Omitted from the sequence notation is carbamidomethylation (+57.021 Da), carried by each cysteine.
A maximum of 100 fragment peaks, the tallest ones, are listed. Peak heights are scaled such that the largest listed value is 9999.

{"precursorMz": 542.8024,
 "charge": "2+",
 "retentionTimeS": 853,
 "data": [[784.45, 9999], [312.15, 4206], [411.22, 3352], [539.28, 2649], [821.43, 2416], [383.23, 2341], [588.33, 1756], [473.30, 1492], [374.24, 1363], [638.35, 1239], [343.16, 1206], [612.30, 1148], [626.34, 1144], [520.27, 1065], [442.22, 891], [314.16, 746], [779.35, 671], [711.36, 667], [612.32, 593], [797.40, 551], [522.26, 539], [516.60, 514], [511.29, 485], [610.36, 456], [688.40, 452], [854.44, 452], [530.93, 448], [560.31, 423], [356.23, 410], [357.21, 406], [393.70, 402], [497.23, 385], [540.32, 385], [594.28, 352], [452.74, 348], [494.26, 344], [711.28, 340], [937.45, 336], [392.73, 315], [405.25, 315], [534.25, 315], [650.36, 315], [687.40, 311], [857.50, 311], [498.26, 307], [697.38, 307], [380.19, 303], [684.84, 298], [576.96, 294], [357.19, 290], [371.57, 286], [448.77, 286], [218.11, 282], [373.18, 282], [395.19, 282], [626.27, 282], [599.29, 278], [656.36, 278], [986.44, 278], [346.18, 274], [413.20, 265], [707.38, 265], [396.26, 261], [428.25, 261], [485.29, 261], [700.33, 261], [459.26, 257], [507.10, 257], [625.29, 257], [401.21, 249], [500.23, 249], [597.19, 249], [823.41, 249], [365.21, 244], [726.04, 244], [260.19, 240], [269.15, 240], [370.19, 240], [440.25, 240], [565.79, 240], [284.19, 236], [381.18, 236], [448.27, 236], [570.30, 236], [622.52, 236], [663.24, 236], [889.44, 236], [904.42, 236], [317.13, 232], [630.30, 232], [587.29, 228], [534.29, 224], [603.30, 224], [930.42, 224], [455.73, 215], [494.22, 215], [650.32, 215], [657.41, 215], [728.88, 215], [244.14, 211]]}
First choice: DGKPVDVQVK (prob. 99%)
Mods: none; Elemental formula: C47H81N13O16; Error: -2.0 ppm; Explained intensity: 52%; Backbone bonds with an ion: 6 of 9; Neutral mass: 1083.590 Da; Order not shown by the fragments: G2-K3, Q8-K10
Peaks accounted for: {"784.45": "y7", "312.15": "internal-PVD", "411.22": "internal-PVDV", "539.28": "internal-PVDVQ", "588.33": "y5", "473.30": "y4", "374.24": "y3", "638.35": "internal-PVDVQV", "343.16": "internal-DVQ", "612.30": "b6", "442.22": "internal-VDVQ", "711.36": "b7", "356.23": "y3-H2O", "357.21": "y3-NH3", "594.28": "b6-H2O", "392.73": "y7++", "687.40": "y6", "380.19": "b4-H2O", "485.29": "y9++", "440.25": "internal-KPVD", "534.29": "precursor-NH3++"}

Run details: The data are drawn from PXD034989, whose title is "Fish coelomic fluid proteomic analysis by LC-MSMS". The protease used was trypsin. Mass spectrometer: timsTOF Pro.